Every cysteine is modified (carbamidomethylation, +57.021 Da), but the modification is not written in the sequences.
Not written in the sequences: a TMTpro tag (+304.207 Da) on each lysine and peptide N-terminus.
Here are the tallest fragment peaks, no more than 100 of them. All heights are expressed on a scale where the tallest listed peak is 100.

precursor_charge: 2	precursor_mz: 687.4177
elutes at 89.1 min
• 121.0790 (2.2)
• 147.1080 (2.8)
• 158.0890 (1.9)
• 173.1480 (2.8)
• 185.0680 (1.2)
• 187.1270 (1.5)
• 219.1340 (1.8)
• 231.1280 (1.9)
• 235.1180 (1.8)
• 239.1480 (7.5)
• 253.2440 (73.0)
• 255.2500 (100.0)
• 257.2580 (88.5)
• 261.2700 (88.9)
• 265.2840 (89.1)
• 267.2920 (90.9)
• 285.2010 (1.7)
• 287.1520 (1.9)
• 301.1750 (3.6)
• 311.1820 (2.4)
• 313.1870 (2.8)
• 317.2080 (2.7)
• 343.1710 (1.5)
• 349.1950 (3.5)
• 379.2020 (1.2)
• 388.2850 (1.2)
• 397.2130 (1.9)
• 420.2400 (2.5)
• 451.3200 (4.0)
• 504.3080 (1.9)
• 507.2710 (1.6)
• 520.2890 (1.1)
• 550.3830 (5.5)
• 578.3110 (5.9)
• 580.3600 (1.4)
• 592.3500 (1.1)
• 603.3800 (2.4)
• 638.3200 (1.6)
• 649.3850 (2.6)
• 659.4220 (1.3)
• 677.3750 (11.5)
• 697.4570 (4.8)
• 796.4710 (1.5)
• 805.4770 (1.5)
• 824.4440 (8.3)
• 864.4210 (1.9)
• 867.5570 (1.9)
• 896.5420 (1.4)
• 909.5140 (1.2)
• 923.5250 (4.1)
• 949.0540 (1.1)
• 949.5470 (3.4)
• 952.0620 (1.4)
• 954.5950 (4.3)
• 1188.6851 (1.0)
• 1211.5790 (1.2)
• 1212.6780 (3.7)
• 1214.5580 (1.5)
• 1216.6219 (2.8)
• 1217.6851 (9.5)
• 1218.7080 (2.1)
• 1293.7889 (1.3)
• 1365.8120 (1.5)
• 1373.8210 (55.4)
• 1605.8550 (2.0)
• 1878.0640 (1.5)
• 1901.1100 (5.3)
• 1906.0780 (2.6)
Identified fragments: {"b1": 420.2400, "y1": 451.3200, "b2": 507.2710, "y2": 550.3830, "b3": 578.3110, "a4": 649.3850, "b4": 677.3750, "y3": 697.4570, "b5": 824.4440, "y5": 867.5570, "b6": 923.5250, "y6": 954.5950, "precursor": 1373.8210}
Peptide: DSAVFVK
Confidence in the match: probable, 90%
Theoretical neutral mass: 1372.8211 Da
Matched intensity: 15%
Neutral mass: 1372.821 Da

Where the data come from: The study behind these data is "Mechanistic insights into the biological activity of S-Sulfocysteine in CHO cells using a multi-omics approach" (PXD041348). The biological material was derived from Cricetulus griseus. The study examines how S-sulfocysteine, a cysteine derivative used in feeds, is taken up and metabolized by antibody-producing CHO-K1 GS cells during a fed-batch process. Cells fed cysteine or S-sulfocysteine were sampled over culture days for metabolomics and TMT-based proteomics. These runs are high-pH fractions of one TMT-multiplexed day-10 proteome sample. The sample: run type: fraction series; strain: CHO-K1 GS; material: cells; extract: tryptic peptides, high pH reversed-phase fraction; fraction: fraction 3. Protease: trypsin. For these measurements the instrument was timsTOF Pro.